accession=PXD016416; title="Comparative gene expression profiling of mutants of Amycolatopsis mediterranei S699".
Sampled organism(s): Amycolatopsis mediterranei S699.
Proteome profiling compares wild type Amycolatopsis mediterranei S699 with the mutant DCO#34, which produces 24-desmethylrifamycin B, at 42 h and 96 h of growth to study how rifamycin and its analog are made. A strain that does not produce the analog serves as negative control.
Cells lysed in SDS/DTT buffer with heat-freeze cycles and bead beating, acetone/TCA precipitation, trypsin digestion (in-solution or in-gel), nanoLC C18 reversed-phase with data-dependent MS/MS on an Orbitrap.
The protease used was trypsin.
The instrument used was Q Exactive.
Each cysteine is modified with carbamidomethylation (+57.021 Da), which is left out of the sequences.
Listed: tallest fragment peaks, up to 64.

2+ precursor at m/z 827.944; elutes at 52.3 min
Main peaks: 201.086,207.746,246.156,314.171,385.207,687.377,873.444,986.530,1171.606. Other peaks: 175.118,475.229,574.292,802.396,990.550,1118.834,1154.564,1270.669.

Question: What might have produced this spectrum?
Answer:
* AELAVGQLADLVNDAR - 0.99

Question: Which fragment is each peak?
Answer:
y1 175.118
y2 246.156
y4 475.229
y5 574.292
y6 687.377
y7 802.396
y8 873.444
y9 986.530
y11 1171.606
y12 1270.669
b2 201.086
b3 314.171
b4 385.207

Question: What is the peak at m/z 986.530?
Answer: Assignment for m/z 986.530: y9, i.e. the last 9 residues (LADLVNDAR), charge 1+.